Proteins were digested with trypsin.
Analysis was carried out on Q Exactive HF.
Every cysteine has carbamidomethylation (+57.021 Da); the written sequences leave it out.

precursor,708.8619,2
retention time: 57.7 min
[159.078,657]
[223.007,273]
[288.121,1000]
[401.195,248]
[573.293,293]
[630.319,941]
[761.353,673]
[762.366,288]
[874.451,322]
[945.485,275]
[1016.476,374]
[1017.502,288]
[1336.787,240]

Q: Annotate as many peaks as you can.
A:
- 159.078: b2
- 288.121: b3
- 401.195: b4
- 573.293: y6
- 630.319: y7
- 761.353: y8
- 874.451: y9
- 945.485: y10

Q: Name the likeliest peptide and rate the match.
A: TGEIAAIMGPNGTGK (very strong, 99%)

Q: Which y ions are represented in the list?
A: y6, y7, y8, y9 and y10.